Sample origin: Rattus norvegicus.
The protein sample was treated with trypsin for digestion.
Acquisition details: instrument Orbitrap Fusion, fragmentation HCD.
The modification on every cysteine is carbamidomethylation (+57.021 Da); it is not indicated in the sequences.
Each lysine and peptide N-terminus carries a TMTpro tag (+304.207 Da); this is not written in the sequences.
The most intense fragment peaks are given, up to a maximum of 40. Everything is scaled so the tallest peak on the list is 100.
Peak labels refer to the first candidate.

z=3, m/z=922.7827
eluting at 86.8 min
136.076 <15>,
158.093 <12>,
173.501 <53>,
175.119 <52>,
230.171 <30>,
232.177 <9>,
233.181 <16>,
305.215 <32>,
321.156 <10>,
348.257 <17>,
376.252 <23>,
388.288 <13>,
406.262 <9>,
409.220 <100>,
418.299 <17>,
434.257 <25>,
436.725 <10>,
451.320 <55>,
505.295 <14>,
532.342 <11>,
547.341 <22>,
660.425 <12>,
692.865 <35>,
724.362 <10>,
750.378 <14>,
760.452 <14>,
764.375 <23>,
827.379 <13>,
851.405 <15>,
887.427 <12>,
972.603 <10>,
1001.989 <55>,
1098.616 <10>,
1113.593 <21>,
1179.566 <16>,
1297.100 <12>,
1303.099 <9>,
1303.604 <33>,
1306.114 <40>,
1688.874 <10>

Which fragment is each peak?
175.119: y1 +R | 409.220: y3 +AY | 724.362: y6 +SID | 887.427: y7 +Y | 1113.593: y9 +LL | 692.865: y11++ +RD | 750.378: y12++ +D | 1001.989: y17++ | 376.252: b1 +A | 505.295: b2 +E | 764.375: b5 +SGD | 851.405: b6 +S | 827.379: b13++ | 1179.566: b19++ | 158.093: y1-NH3 | 321.156: y2-NH3 | 348.257: a1 | 136.076: imm Y | 305.215: intact tag

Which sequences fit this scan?
1) AESGDSLSSEDRDLLYSIDAYR, 0.99

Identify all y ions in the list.
y1, y3, y6, y7, y9, y11, y12 and y17.

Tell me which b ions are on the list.
b1, b2, b5, b6, b13 and b19.